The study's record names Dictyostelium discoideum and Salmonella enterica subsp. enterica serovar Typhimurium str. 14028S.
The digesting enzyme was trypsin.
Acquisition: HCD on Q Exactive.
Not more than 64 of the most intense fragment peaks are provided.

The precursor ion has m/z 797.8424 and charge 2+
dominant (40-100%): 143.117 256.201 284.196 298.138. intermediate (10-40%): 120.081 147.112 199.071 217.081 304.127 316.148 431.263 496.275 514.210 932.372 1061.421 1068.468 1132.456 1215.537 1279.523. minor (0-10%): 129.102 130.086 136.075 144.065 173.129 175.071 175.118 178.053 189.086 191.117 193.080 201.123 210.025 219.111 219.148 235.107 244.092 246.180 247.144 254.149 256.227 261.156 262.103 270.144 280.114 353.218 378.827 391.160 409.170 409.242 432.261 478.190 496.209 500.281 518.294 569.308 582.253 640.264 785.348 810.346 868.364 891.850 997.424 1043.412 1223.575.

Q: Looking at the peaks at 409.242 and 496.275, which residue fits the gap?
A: The interval measures 87.033 and matches serine (S), residue mass 87.032.

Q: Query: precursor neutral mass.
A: Computed: 1593.670 Da. Method: (m/z − 1.00728) × 2.

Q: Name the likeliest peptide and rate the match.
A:
* DTVFAEM(+15.99)C(+57.02)Q(+0.98)SYVK 0.99

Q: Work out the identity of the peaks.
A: 120.081 -> immonium F | 129.102 -> y(1)-H2O | 130.086 -> y(1)-NH3 | 136.075 -> immonium Y | 147.112 -> y(1) | 189.086 -> a(2) | 199.071 -> b(2)-H2O | 217.081 -> b(2) | 246.180 -> y(2) | 298.138 -> b(3)-H2O | 316.148 -> b(3) | 409.242 -> y(3) | 496.275 -> y(4) | 640.264 -> y(10)++ | 785.348 -> y(6) | 932.372 -> y(7) | 997.424 -> y(8)-CH4SO | 1043.412 -> y(8)-H2O | 1061.421 -> y(8) | 1132.456 -> y(9) | 1279.523 -> y(10)

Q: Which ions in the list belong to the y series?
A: y1, y2, y3, y4, y6, y7, y8, y9 and y10.

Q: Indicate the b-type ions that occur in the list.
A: b2 and b3.

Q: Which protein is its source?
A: ATP synthase subunit alpha, mitochondrial (atp1, Q9XPJ9, Dictyostelium discoideum), residues 507 to 519.